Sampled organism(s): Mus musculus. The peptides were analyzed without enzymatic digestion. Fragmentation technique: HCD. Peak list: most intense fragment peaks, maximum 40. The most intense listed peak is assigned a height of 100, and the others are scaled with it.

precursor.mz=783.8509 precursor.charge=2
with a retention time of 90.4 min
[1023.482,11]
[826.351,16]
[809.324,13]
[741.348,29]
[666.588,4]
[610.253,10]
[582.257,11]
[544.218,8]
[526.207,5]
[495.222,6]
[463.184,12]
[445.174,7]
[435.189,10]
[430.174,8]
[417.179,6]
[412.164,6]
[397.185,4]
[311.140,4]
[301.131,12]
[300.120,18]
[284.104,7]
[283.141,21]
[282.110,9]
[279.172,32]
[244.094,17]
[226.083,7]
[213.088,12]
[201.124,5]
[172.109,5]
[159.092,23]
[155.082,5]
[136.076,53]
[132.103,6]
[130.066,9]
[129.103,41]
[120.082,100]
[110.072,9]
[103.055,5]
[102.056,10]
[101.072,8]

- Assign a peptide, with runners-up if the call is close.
  1. ENWNPGQPDSYFL, probability 0.99

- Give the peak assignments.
  imm F 120.082 | imm Y 136.076 | y2 279.172 | y6 741.348 | imm W 159.092 | int PGQ 283.141 | int PDS 300.120 | b2 244.094 | b7 826.351 | b7-NH3 809.324 | int PD 213.088 | int NW 301.131 | int PDSY 463.184 | int PGQPDS 582.257 | y9 1023.482 | a1 102.056 | int PDSYF 610.253 | int PDS-H2O 282.110 | b4 544.218 | imm Q 101.072 | b3 430.174 | b2-H2O 226.083 | int PGQPD 495.222 | y1 132.103 | b3-H2O 412.164 | int PG 155.082 | b4-H2O 526.207 | int NPGQ 397.185 | int YF 311.140

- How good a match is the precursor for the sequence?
  Error in ppm: +5.5 (calculated m/z 783.8466).